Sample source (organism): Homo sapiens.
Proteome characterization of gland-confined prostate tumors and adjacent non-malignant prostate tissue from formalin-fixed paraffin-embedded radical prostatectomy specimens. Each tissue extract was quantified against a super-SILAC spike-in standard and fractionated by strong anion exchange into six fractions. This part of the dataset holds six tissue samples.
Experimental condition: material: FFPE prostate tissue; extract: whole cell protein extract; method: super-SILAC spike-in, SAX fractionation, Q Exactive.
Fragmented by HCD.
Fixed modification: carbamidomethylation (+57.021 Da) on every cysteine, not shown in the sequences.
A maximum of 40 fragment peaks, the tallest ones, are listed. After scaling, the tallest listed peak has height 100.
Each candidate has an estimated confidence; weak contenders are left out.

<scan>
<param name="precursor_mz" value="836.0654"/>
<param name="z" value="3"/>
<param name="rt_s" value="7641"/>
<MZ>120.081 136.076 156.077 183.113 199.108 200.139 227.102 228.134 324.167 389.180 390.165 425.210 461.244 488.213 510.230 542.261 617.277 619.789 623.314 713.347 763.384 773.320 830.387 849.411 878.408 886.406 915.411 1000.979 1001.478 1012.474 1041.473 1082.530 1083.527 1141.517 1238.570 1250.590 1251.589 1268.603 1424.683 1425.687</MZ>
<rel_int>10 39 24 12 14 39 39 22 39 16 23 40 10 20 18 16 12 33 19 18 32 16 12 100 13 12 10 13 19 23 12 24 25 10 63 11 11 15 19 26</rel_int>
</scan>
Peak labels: y1 (156.08), y3 (324.17), y5 (510.23), y6 (623.31), y8 (849.41), y8^2+ (425.21), y9 (1012.47), y10 (1141.52), y11 (1238.57), y11^2+ (619.79), y17^2+ (1000.98), b2 (228.13), b10 (1268.60), b4-18 (488.21), b10-18 (1250.59), a2 (200.14), precursor-17^3+ (830.39), int(TP) (199.11), int(PE) (227.10), int(PEY) (390.17), int(PKYCLT) (763.38), immonium Y (136.08), y17^2+ 13C (1001.48), b10-18 13C (1251.59)
Peptide: QVYDPKYCLTPEYPELGEPAH
Assignment confidence: confident, 99%
Modifications: only the fixed ones | Precursor mass error: +8.8 ppm | Cleavages seen: 10 of 20 | Stretches of unproven order: Q1-V2, Y3-D4, P5-T10, P14-E15, G17-E18, P19-A20